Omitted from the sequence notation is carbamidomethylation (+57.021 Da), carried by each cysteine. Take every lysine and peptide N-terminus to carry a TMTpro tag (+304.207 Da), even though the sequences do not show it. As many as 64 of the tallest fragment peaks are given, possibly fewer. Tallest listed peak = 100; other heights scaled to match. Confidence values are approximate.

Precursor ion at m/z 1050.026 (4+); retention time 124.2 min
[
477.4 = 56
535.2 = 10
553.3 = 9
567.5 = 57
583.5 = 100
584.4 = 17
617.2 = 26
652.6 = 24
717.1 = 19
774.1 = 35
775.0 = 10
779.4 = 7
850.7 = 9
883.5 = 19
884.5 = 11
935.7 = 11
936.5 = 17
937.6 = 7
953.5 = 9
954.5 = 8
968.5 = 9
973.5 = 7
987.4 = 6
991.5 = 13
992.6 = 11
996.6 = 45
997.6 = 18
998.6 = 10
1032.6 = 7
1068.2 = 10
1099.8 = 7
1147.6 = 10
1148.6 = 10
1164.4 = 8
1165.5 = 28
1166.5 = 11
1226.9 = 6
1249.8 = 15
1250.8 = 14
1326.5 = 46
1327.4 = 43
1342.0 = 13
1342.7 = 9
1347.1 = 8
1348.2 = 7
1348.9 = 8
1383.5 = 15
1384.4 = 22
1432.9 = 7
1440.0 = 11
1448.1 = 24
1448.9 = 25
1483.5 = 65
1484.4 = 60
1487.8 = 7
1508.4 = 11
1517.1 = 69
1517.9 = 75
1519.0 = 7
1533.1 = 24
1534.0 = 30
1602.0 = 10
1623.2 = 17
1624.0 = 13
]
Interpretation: SEGTFGIHVAENPSIQLLEGNPGPPADPDGGPRPQADR
Confidence: very likely, 90%
Elemental formula: C175[13C]7H283N51[15N]2O61 | Theoretical neutral mass: 4196.0848 Da | Matched intensity: 63% | Bond coverage: 13 of 37 | Protein match: Mitochondrial antiviral-signaling protein (MAVS, Q7Z434) | Location: 462-499 | Observed mass: 4196.075 Da | Order not shown by the fragments: S1-G6, P13-E19, G20-N21, P22-P24, P25-D27, P28-D29, G30-D37
What each peak is: y9^2+ = 477.4 | b8^2+ = 567.5 | y11^2+ = 583.5 | b9^2+ = 617.2 | b10^2+ = 652.6 | b11^2+ = 717.1 | b12^2+ = 774.1 | y17^2+ = 850.7 | b6 = 883.5 | b6 isotope = 884.5 | y9 = 953.5 | a7 = 968.5 | y20-H2O^2+ = 991.5 | b7 = 996.6 | b7 isotope = 997.6 | y31^3+ = 1068.2 | y11-H2O = 1147.6 | b19^2+ = 1164.4 | y11 = 1165.5 | y11 isotope = 1166.5 | b21^2+ = 1249.8 | y26^2+ = 1326.5 | b37^3+ = 1342.0 | y27^2+ = 1383.5 | b11 = 1432.9 | y28^2+ = 1448.1 | y14 = 1448.9 | y29^2+ = 1483.5 | b27^2+ = 1517.1 | y30^2+ = 1533.1 | b29^2+ = 1623.2

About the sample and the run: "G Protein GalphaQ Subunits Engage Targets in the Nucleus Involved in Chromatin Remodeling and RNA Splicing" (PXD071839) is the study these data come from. The sample comes from Homo sapiens. Conditions of this sample: strain: HEK293A; material: cells; extract: streptavidin pulldown of biotinylated proteins; multiplexed conditions: Galphaq(Q209L)-TurboID, Galphaq(wild type)-TurboID, TurboID-CaaX control. Proteolytic enzyme: trypsin. Spectra were recorded on Orbitrap Fusion using CID fragmentation. MS2 resolution: low (0.5 m/z tolerance).